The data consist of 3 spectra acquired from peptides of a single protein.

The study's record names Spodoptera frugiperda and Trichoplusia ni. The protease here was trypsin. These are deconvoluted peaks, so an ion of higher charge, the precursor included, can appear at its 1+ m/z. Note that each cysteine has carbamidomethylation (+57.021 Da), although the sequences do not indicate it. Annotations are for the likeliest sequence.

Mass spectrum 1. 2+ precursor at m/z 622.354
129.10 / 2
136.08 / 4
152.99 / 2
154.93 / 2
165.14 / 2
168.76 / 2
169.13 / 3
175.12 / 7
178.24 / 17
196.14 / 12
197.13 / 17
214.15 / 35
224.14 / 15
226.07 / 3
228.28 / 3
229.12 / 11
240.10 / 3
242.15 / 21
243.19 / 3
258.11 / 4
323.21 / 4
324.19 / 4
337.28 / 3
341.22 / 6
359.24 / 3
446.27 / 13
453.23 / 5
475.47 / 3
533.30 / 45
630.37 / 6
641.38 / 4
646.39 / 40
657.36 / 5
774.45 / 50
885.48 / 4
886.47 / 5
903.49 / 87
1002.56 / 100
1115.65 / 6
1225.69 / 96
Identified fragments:
m/z 175.12: y1
m/z 359.24: y3
m/z 446.27: y4
m/z 533.30: y5
m/z 646.39: y6
m/z 774.45: y7
m/z 903.49: y8
m/z 1002.56: y9
m/z 1115.65: y10
m/z 242.15: b2
m/z 341.22: b3
m/z 885.48: b8
m/z 886.47: y8-NH3
m/z 224.14: b2-H2O
m/z 323.21: b3-H2O
m/z 324.19: b3-NH3
m/z 453.23: b4-NH3
m/z 214.15: a2
m/z 229.12: int(VE)
m/z 240.10: int(EQ-H2O)
m/z 258.11: int(EQ)
Best match: QLVEQLSSALR
Certainty: 99%
Lower-ranked matches: nothing close

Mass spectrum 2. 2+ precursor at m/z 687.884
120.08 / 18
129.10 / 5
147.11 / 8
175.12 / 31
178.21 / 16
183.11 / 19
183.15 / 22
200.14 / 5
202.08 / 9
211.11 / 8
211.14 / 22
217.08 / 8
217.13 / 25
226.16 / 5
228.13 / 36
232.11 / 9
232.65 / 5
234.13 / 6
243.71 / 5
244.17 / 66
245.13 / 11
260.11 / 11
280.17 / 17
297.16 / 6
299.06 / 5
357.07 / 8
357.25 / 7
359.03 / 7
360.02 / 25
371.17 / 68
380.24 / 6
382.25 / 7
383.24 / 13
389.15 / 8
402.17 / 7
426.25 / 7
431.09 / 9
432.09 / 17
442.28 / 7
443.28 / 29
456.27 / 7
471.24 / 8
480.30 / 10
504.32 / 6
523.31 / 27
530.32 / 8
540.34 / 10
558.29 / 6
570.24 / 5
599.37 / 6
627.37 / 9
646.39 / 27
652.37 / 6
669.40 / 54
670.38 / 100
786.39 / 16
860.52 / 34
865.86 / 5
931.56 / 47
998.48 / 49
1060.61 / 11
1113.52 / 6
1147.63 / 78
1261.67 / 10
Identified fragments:
m/z 147.11: y1
m/z 244.17: y2
m/z 357.25: y3
m/z 504.32: y4
m/z 646.39: y6
m/z 380.24: y7(2+)
m/z 860.52: y8
m/z 931.56: y9
m/z 1060.61: y10
m/z 1147.63: y11
m/z 1261.67: y12
m/z 228.13: b2
m/z 129.10: y1-H2O
m/z 226.16: y2-H2O
m/z 211.11: b2-NH3
m/z 297.16: b3-H2O
m/z 200.14: a2
m/z 402.17: int(NSEA)
m/z 120.08: imm. F
Best match: INSEATLAAFLPK
Certainty: 99%
Lower-ranked matches: nothing close

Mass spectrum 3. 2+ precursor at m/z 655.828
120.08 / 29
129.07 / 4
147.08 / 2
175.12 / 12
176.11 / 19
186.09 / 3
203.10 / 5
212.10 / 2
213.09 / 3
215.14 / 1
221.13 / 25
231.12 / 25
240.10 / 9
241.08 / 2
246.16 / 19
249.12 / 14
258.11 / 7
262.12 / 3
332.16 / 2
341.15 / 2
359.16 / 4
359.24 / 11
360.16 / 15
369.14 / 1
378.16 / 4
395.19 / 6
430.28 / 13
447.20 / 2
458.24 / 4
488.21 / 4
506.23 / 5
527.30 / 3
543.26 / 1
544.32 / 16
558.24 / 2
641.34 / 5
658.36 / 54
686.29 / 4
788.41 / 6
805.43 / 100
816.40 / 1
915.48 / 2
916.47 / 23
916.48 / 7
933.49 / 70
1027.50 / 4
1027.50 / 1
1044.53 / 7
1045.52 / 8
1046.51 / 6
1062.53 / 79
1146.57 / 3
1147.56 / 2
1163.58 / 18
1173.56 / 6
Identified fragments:
m/z 175.12: y1
m/z 246.16: y2
m/z 359.24: y3
m/z 430.28: y4
m/z 544.32: y5
m/z 658.36: y6
m/z 805.43: y7
m/z 933.49: y8
m/z 1062.53: y9
m/z 1163.58: y10
m/z 249.12: b2
m/z 378.16: b3
m/z 506.23: b4
m/z 527.30: y5-NH3
m/z 641.34: y6-NH3
m/z 916.47: y8-NH3
m/z 1044.53: y9-H2O
m/z 1045.52: y9-NH3
m/z 231.12: b2-H2O
m/z 360.16: b3-H2O
m/z 488.21: b4-H2O
m/z 221.13: a2
m/z 240.10: int(EQ-H2O)
m/z 258.11: int(EQ)
m/z 120.08: imm. F
Best match: FTEQFNNAIAR
Certainty: 99%
Lower-ranked matches: nothing close

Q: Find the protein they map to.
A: Proteasome activator complex subunit 4B-like (LOC113498779, A0A7E5W289, Trichoplusia ni).